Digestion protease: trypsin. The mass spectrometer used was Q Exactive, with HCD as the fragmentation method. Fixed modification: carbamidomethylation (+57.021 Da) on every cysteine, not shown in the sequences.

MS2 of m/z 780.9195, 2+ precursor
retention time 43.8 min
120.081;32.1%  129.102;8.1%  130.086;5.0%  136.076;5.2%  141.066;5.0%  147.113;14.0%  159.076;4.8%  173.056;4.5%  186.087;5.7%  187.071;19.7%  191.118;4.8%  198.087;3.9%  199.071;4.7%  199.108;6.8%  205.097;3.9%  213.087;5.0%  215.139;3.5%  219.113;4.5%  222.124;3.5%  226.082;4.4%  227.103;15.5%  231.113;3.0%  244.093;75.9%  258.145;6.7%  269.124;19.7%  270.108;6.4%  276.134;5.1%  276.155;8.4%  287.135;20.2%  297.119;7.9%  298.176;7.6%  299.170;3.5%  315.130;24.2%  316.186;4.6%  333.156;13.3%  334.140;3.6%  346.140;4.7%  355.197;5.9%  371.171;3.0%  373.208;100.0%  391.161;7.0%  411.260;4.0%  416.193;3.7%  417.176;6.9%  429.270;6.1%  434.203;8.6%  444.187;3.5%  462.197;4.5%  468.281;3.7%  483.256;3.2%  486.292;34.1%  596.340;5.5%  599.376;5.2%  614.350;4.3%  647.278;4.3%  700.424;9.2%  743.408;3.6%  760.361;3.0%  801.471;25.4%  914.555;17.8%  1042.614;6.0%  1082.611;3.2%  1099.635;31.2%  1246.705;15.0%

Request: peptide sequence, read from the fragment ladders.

Given a precursor m/z of 780.9195 and a charge of 2+, the neutral mass equals 1559.824 Da.

Stepping through the y ions from the C-terminus, beginning from water plus a proton (19.018):
y1 147.113: +128.095 = K
y2 276.155: +129.042 = E
y3 373.208: +97.053 = P
y4 486.292: +113.084 = L/I
y5 599.376: +113.084 = L/I
y6 700.424: +101.048 = T
y7 801.471: +101.047 = T
y8 914.555: +113.084 = L/I
y9 1042.614: +128.059 = Q
y10 1099.635: +57.021 = G
y11 1246.705: +147.070 = F
Difference between MH+ and the last y ion: 314.13 = a gap (could be Q + W, in either order)

Start at 1.007 (a proton) and follow the b series from the N-terminus:
b? 187.071: +186.064 = a gap (could be W, or A + D, or E + G, in either order)
b? 244.093: +57.022 = G
b? 315.130: +71.037 = A
b? 462.197: +147.067 = F
b? 647.278: +185.081 = a gap (could be A + N, or G + Q, in either order)
b? 760.361: +113.083 = L/I

Combined: <186.064>GAFGQLTTLLPEK. These steps give only the mass of each gap. Read L as L or I.

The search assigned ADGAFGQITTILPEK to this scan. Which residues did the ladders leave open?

AD accounts for the 186.064 gap (calc. 186.064).
Whole peptide: calculated 1559.820 Da, measured 1559.824.

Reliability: near certain, 99%
Peak labels: y1 +K (147.113), y2 +E (276.155), y3 +P (373.208), y4 +L (486.292), y5 +I (599.376), y6 +T (700.424), y7 +T (801.471), y8 +I (914.555), y9 +Q (1042.614), y10 +G (1099.635), y11 +F (1246.705), b2 +AD (187.071), b3 +G (244.093), b4 +A (315.130), b5 +F (462.197), b7 +GQ (647.278), b8 +I (760.361), y1-H2O (129.102), y1-NH3 (130.086), y2-H2O (258.145), y3-H2O (355.197), y4-H2O (468.281), y10-NH3 (1082.611), b3-H2O (226.082), b4-H2O (297.119), b5-H2O (444.187), a2 (159.076), a4 (287.135), a5 (434.203), int DG (173.056), int GQ (186.087), int AF-CO (191.118), int PE-CO (199.108), int FG (205.097), int IT (215.139), int AF (219.113), int PE (227.103), int GAF (276.134), int ITT-H2O (298.176), int GQI (299.170), int ITT (316.186), int FGQ (333.156), int DGAF (391.161), int ITTI (429.270), imm F (120.081)